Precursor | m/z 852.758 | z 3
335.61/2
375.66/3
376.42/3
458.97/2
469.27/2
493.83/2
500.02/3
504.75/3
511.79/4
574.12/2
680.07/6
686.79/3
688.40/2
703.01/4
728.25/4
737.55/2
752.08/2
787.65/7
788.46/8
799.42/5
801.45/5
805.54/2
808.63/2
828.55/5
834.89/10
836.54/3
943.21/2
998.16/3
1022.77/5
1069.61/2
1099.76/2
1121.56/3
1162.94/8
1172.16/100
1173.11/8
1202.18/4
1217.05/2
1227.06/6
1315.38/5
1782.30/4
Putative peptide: NVTDNALLLEAISGYDAKDSTSMK
Chance of being right: 90%
PTMs: none | Calculated mass: 2555.2425 Da | Explained intensity: 48% | Protein match: Glutamyl-tRNA(Gln) amidotransferase subunit A (gatA, A0A2T5IMB0) | Protein's organism: Trichococcus patagoniensis | Stretches of unproven order: N1-V2, D4-E10, A11-K24
What each peak is: y14²⁺ at 737.55 | b16-H2O²⁺ at 836.54 | y19-H2O²⁺ at 998.16 | y21²⁺ at 1121.56 | y22-H2O²⁺ at 1162.94 | y22²⁺ at 1172.16

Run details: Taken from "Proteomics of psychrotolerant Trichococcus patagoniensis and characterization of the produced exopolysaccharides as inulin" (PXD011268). Derived from Trichococcus patagoniensis. Experimental condition: strain: DSM 18806T; material: cells; treatment: growth at 30 °C; extract: French press lysate, in-gel tryptic digest; fraction: gel slice b. Protease: trypsin. The peptide ions were fragmented by CID; the mass spectrometer was LTQ Orbitrap. Low-resolution MS/MS; allow 0.5 m/z on fragment masses.